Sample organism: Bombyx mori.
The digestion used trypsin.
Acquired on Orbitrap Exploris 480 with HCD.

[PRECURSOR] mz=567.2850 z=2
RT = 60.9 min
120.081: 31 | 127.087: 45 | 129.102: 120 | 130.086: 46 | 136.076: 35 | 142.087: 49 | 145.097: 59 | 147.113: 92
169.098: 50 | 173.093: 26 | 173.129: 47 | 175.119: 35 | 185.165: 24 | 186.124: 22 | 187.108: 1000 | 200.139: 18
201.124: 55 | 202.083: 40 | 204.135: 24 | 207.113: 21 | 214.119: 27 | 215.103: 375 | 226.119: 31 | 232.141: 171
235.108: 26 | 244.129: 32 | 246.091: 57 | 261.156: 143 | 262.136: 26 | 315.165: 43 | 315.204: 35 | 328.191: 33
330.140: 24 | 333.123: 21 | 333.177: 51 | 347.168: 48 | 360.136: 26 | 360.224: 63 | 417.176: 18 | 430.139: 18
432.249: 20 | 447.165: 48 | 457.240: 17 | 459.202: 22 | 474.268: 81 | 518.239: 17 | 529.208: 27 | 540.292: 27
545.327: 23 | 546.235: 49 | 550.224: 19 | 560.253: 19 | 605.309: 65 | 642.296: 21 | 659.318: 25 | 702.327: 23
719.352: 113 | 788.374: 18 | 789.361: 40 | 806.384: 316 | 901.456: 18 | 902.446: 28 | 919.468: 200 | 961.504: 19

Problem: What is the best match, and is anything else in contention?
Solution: DVLSNMNVNK
Reliability: very strong

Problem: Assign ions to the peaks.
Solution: y1 = 147.113; y2 = 261.156; y3 = 360.224; y4 = 474.268; y5 = 605.309; y6 = 719.352; y7 = 806.384; y8 = 919.468; b2 = 215.103; b3 = 328.191; y1-H2O = 129.102; y1-NH3 = 130.086; y2-NH3 = 244.129; y4-NH3 = 457.240; y6-NH3 = 702.327; y7-H2O = 788.374; y7-NH3 = 789.361; y8-H2O = 901.456; y8-NH3 = 902.446; b6-H2O = 642.296; a2 = 187.108; internal LS-CO = 173.129; internal NV-CO = 186.124; internal LS = 201.124; internal SN = 202.083; internal NV = 214.119; internal NM = 246.091; internal LSN = 315.165; internal SNM = 333.123; internal NMN = 360.136; internal SNMN = 447.165; internal NMNV = 459.202

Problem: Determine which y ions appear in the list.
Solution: y1, y2, y3, y4, y5, y6, y7 and y8.